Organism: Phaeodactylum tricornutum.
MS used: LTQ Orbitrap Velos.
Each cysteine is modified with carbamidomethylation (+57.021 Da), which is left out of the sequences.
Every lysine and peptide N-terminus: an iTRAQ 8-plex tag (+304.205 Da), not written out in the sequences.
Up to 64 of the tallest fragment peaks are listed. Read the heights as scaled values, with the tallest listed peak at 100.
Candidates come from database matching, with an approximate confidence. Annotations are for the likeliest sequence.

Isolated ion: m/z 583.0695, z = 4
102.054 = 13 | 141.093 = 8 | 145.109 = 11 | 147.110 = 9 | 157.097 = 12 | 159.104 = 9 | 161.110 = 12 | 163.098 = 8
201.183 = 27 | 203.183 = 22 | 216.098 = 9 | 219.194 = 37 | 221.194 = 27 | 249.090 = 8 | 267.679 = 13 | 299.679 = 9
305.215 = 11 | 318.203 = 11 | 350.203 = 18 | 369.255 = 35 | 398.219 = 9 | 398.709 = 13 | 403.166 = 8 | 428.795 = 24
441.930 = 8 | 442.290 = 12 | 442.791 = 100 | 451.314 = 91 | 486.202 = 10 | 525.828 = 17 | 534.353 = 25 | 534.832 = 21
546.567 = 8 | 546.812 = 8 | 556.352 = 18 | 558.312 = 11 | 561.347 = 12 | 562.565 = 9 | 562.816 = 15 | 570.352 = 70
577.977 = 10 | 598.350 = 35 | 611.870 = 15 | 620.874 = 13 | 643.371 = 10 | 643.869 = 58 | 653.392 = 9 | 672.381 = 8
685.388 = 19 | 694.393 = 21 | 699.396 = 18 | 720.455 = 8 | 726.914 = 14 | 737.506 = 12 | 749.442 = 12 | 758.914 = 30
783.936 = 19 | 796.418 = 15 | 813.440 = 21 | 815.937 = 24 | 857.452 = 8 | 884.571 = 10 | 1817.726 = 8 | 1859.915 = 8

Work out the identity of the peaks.
m/z 451.31: y1 +K
m/z 598.35: y2 +M[Oxidation]
m/z 299.68: y2^2
m/z 699.40: y3 +T
m/z 350.20: y3^2
m/z 813.44: y4 +N
m/z 737.51: b1 +K
m/z 369.26: b1^2
m/z 884.57: b2 +F
m/z 442.79: b2^2
m/z 534.83: b4^2 +PS
m/z 570.35: b5^2 +A
m/z 643.87: b6^2 +M[Oxidation]
m/z 694.39: b7^2 +T
m/z 758.91: b8^2 +E
m/z 815.94: b9^2 +N
m/z 534.35: y2-CH4SO
m/z 267.68: y2-CH4SO^2
m/z 318.20: y3-CH4SO^2
m/z 749.44: y4-CH4SO
m/z 796.42: y4-NH3
m/z 398.22: y4-H2O^2
m/z 398.71: y4-NH3^2
m/z 525.83: b4-H2O^2
m/z 561.35: b5-H2O^2
m/z 685.39: b7-H2O^2
m/z 857.45: b10-H2O^2
m/z 216.10: NT internal
m/z 249.09: M[Oxidation]T internal
m/z 403.17: PSAM[Oxidation] internal
m/z 102.05: imm(E)
m/z 305.22: cleaved tag

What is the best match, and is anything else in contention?
KFPSAM[Oxidation]TENTM[Oxidation]K
Match probability: 0.99